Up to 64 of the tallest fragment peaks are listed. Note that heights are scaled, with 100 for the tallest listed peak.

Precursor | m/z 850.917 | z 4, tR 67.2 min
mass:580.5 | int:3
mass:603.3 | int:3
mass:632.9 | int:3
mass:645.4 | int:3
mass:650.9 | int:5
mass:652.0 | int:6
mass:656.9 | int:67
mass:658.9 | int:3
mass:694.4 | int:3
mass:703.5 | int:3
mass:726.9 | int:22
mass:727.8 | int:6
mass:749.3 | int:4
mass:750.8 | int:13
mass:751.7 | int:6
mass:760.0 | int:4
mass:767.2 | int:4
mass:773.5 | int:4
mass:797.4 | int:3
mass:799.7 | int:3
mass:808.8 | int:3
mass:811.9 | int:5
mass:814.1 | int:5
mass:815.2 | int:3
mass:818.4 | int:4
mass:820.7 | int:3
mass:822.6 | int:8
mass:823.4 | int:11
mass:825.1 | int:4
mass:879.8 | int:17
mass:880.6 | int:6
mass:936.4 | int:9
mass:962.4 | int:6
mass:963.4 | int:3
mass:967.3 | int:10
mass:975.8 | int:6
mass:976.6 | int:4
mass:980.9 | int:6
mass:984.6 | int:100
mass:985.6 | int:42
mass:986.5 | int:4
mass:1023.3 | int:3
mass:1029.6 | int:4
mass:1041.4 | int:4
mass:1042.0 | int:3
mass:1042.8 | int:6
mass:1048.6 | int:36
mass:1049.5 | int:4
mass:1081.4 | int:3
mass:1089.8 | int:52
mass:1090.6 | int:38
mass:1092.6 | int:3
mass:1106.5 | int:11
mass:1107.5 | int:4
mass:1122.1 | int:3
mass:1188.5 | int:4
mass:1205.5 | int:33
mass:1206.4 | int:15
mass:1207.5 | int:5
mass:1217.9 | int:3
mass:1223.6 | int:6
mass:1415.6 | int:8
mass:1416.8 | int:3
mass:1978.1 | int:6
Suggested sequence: EEGGENNLHSGVPLPLLNAMVHELTDDDKTR (90%)
Mods: none
Formula: C143H230N42O52S
Calculated mass: 3399.6365 Da
Species: Trypanosoma cruzi
Neutral mass: 3399.639 Da
Order not fixed by the main ion series: G3-E5, N6-V12, P15-L16, L17-H22, E23-T25, D26-R31
Fragment ions: {"656.9": "y(17)³⁺", "726.9": "y(19)³⁺", "749.3": "y(6)", "822.6": "b(16)²⁺", "879.8": "y(15)²⁺", "936.4": "y(16)²⁺ or b(18)²⁺", "967.3": "y(26)³⁺", "984.6": "y(17)²⁺", "1041.4": "y(18)²⁺", "1048.6": "y(29)³⁺", "1089.8": "y(19)²⁺", "1092.6": "y(9)", "1106.5": "b(11)-H2O", "1205.5": "b(12)-H2O", "1206.4": "b(12)-H2O iso1", "1223.6": "b(12)", "1415.6": "b(14)-H2O"}

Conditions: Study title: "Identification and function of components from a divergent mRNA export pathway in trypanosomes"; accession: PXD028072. The origin of the sample is Trypanosoma cruzi Dm28c. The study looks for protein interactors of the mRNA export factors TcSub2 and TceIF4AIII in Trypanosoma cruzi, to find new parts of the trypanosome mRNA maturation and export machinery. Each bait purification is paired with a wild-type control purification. Sample conditions: strain: Dm28c; treatment: pull-down bait TcSub2. enzyme=trypsin. The instrument was LTQ Orbitrap XL ETD. Fragment tolerance: 0.5 m/z.